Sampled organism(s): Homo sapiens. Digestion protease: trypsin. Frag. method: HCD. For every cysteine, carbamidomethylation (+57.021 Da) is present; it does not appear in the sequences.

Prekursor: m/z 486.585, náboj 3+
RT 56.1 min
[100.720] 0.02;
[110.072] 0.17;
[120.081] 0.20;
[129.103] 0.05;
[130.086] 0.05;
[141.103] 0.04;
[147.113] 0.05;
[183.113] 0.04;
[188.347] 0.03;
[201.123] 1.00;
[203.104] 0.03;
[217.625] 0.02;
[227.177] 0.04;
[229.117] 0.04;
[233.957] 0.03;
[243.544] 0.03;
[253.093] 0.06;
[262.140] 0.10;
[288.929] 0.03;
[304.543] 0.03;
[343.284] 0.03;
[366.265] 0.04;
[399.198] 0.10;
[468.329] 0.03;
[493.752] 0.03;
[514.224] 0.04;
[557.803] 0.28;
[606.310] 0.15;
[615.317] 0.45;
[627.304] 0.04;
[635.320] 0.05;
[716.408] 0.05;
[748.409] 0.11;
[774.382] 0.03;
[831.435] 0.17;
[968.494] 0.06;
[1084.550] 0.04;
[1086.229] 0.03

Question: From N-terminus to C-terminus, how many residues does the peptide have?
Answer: Residue count: 12.

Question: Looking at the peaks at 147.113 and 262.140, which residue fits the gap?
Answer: The observed gap, 115.027, agrees with the residue mass of aspartate (D), 115.027.

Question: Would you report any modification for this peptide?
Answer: No, none to report.

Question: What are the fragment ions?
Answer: 147.113 is y1 +K, 262.140 is y2 +D, 399.198 is y3 +H, 514.224 is y4 +D, 627.304 is y5 +L, 774.382 is y6 +F, 557.803 is y9^2 +ARL, 615.317 is y10^2 +D, 229.117 is b2 +DL, 831.435 is b7, 129.103 is y1-H2O, 130.086 is y1-NH3, 606.310 is y10-H2O^2, 201.123 is a2, 253.093 is int(DH), 110.072 is immonium H, 120.081 is immonium F

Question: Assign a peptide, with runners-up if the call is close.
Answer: DLDARLFLDHDK
Est. probability: 99%

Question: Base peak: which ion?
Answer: The ion observed at m/z 201.123 is a2. It represents the first 2 residues (DL), charge 1+, minus CO.

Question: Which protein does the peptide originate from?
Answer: Retinoblastoma-associated protein (RB1, P06400), residues 330 to 341.

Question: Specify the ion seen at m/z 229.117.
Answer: The peak at m/z 229.117 is the ion b2, which here means the first 2 residues (DL), charge 1+.